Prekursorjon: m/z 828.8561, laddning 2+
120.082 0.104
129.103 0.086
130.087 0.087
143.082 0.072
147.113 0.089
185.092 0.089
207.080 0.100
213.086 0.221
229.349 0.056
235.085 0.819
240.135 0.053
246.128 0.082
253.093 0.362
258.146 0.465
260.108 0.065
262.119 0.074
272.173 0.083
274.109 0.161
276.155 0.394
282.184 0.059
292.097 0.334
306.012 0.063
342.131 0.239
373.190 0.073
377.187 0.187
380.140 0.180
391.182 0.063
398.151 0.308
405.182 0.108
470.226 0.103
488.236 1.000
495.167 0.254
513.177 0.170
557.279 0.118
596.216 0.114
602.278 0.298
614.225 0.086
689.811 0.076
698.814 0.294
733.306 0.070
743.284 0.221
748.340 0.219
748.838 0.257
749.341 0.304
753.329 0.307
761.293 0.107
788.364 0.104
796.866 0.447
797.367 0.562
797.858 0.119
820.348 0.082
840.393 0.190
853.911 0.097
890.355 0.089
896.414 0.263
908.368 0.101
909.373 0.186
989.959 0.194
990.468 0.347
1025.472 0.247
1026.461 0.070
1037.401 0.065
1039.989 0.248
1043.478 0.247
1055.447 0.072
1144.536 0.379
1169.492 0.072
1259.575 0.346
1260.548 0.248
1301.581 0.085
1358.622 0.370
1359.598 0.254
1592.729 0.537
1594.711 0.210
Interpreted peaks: 147.113 [y1 +K] | 276.155 [y2 +E] | 391.182 [y3 +D] | 488.236 [y4 +P] | 602.278 [y5 +N] | 749.341 [y6 +F] | 896.414 [y7 +F] | 1043.478 [y8 +F] | 1144.536 [y9 +T] | 1259.575 [y10 +D] | 698.814 [y11^2+ +H] | 398.151 [b3 +EMH] | 513.177 [b4 +D] | 614.225 [b5 +T] | 761.293 [b6 +F] | 908.368 [b7 +F] | 1169.492 [b9 +FN] | 129.103 [y1-H2O] | 130.087 [y1-NH3] | 258.146 [y2-H2O] | 470.226 [y4-H2O] | 1025.472 [y8-H2O] | 1026.461 [y8-NH3] | 689.811 [y11-H2O^2+] | 380.140 [b3-H2O] | 495.167 [b4-H2O] | 596.216 [b5-H2O] | 743.284 [b6-H2O] | 890.355 [b7-H2O] | 820.348 [precursor-NH3^2+] | 185.092 [int. PD-CO] | 213.086 [int. PD] | 253.093 [int. HD] | 262.119 [int. FN] | 342.131 [int. PDE] | 120.082 [Imm-F]
Proposed sequence: EMHDTFFFNPDEK (prob. 0.99)
Modified residues: none
Calculated mass: 1655.6926 Da
Error: +3.0 ppm
Cleavages seen: 11 of 12
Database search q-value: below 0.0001
Protein match: Phenylalanine--tRNA ligase alpha subunit (pheS, Q57AE0)
Position in protein: 155-167
Taxon: Brucella abortus
Measured neutral mass: 1655.698 Da

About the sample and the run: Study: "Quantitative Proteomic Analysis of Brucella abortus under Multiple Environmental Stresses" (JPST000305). The sample under study is from Brucella abortus. The proteins had been digested by trypsin. Source instrument: Q Exactive.